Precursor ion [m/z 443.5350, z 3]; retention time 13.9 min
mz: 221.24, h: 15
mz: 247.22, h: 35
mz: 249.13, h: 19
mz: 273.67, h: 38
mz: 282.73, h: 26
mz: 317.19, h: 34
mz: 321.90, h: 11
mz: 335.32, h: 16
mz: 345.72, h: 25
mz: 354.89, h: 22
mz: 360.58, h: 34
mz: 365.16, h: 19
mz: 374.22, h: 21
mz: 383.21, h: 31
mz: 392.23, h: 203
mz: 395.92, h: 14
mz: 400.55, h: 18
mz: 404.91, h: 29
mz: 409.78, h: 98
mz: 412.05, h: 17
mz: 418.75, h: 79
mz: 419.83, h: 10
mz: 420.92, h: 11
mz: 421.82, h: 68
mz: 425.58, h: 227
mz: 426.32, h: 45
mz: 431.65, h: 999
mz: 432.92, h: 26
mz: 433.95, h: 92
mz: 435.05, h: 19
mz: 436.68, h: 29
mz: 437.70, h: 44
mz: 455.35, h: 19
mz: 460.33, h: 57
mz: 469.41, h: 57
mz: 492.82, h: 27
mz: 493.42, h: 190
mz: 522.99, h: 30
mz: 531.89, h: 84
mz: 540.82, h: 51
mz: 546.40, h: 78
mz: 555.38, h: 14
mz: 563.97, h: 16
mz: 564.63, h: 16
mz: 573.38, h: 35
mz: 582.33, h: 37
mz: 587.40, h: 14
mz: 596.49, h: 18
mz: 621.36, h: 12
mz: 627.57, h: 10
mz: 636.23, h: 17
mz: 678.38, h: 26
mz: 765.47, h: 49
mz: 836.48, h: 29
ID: FTKDEGSATGC[Carbamidomethyl]R - 0.99
Modifications: carbamidomethylation on C11
Chemical formula: C53H85N17O21S
Calculated monoisotopic mass: 1327.5827 Da
Error: +0.4 ppm
Matched intensity: 31%
Bond coverage: 6 of 11
Observed mass: 1327.583 Da
Fragment assignments:
mz: 221.24, h: 15, id: ?
mz: 247.22, h: 35, id: ?
mz: 249.13, h: 19, id: ?
mz: 273.67, h: 38, id: ?
mz: 282.73, h: 26, id: ?
mz: 317.19, h: 34, id: ?
mz: 321.90, h: 11, id: ?
mz: 335.32, h: 16, id: ?
mz: 345.72, h: 25, id: ?
mz: 354.89, h: 22, id: y7++
mz: 360.58, h: 34, id: ?
mz: 365.16, h: 19, id: ?
mz: 374.22, h: 21, id: ?
mz: 383.21, h: 31, id: b7++
mz: 392.23, h: 203, id: y3
mz: 395.92, h: 14, id: ?
mz: 400.55, h: 18, id: ?
mz: 404.91, h: 29, id: ?
mz: 409.78, h: 98, id: b8-H2O++
mz: 412.05, h: 17, id: ?
mz: 418.75, h: 79, id: b8++
mz: 419.83, h: 10, id: ?
mz: 420.92, h: 11, id: ?
mz: 421.82, h: 68, id: ?
mz: 425.58, h: 227, id: ?
mz: 426.32, h: 45, id: ?
mz: 431.65, h: 999, id: ?
mz: 432.92, h: 26, id: ?
mz: 433.95, h: 92, id: ?
mz: 435.05, h: 19, id: ?
mz: 436.68, h: 29, id: ?
mz: 437.70, h: 44, id: ?
mz: 455.35, h: 19, id: ?
mz: 460.33, h: 57, id: ?
mz: 469.41, h: 57, id: b9++
mz: 492.82, h: 27, id: ?
mz: 493.42, h: 190, id: y4
mz: 522.99, h: 30, id: ?
mz: 531.89, h: 84, id: y10-H2O++
mz: 540.82, h: 51, id: y10++
mz: 546.40, h: 78, id: y5-H2O
mz: 555.38, h: 14, id: ?
mz: 563.97, h: 16, id: ?
mz: 564.63, h: 16, id: ?
mz: 573.38, h: 35, id: ?
mz: 582.33, h: 37, id: ?
mz: 587.40, h: 14, id: ?
mz: 596.49, h: 18, id: ?
mz: 621.36, h: 12, id: ?
mz: 627.57, h: 10, id: ?
mz: 636.23, h: 17, id: ?
mz: 678.38, h: 26, id: b6
mz: 765.47, h: 49, id: b7
mz: 836.48, h: 29, id: b8

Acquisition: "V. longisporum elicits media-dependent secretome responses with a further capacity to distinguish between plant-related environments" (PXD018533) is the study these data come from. The sample was sourced from Verticillium longisporum. Digestion of the proteins employed trypsin. Spectra were recorded on LTQ Orbitrap Velos using CID fragmentation. Fragment masses are of low resolution, good to about 0.5 m/z.